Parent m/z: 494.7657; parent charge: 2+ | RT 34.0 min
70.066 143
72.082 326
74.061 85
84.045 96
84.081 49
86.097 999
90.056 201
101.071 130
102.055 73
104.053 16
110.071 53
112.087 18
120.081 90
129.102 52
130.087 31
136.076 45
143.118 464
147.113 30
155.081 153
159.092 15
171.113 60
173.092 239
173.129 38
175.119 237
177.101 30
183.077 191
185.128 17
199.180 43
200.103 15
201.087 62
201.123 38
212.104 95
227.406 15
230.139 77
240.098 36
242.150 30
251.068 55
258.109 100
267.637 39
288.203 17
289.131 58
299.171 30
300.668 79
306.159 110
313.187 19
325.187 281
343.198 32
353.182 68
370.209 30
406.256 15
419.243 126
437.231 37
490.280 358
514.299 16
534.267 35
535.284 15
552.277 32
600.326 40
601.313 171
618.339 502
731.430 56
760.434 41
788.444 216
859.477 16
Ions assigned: 84.045 = immonium E-H2O; 86.097 = immonium L/I; 101.071 = immonium Q; 102.055 = a1+; 104.053 = immonium M; 112.087 = immonium R-NH3; 143.118 = internal-GI-CO; 171.113 = internal-GI; 173.092 = a2+; 175.119 = y1+; 183.077 = b2-H2O+; 185.128 = internal-AL; 200.103 = internal-QA; 201.087 = b2+; 240.098 = b3-H2O+; 242.150 = internal-IQ; 258.109 = b3+; 289.131 = y2-NH3+; 299.171 = internal-GIQ; 306.159 = y2+; 313.187 = internal-IQA; 353.182 = b4-H2O+; 370.209 = internal-AGIQ; 419.243 = y3+; 490.280 = y4+; 552.277 = b6-H2O+; 601.313 = y5-NH3+; 618.339 = y5+; 788.444 = y7+; 859.477 = y8+
Possible peptides:
1) EAGIQALMR: 0.99
Mods: none
Protein: Peptidyl-dipeptidase Dcp (dcp, Q1DA16)
Location: 711-719
Organism: Myxococcus xanthus
Measured neutral mass: 987.517 Da
Stretches of unproven order: none

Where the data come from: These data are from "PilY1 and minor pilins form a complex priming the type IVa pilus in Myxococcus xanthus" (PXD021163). Sample origin: Myxococcus xanthus DK 1622. Sample conditions: strain: DK1622 derivative. Enzyme: trypsin. The peptides were measured on Q Exactive.